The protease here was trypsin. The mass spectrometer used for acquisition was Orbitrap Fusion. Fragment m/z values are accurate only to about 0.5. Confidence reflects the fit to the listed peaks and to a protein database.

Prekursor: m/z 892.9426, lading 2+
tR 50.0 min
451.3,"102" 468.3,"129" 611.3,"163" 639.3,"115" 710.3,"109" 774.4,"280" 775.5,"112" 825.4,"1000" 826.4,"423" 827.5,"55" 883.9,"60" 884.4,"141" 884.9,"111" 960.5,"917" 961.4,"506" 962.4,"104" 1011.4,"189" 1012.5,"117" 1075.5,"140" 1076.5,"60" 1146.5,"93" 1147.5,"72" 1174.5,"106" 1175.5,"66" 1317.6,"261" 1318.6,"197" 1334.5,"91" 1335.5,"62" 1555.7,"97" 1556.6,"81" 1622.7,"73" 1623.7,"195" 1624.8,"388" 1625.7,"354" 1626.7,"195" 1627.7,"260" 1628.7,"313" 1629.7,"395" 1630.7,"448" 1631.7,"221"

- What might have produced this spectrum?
  (+304.21)-YGNADGEYC(+57.02)K(+304.21) - 99%

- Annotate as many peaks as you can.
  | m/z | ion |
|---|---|
| 451.3 | y1 |
| 774.4 | y3 |
| 960.5 | y5 |
| 1075.5 | y6 |
| 1146.5 | y7 |
| 1317.6 | y9 |
| 468.3 | b1 |
| 639.3 | b3 |
| 710.3 | b4 |
| 825.4 | b5 |
| 1011.4 | b7 |
| 1174.5 | b8 |
| 1334.5 | b9 |
| 611.3 | y2 or a3 |
| 883.9 | parent-H2O 2+ |
| 884.9 | parent-NH3 2+ |
| 775.5 | y3 M+1 |
| 826.4 | b5 M+1 |
| 961.4 | y5 M+1 |
| 1012.5 | b7 M+1 |
| 1076.5 | y6 M+1 |
| 1147.5 | y7 M+1 |
| 1175.5 | b8 M+1 |
| 1318.6 | y9 M+1 |
| 1335.5 | b9 M+1 |

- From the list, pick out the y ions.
  y1, y3, y5, y6, y7 and y9.

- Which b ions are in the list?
  b1, b3, b4, b5, b7, b8 and b9.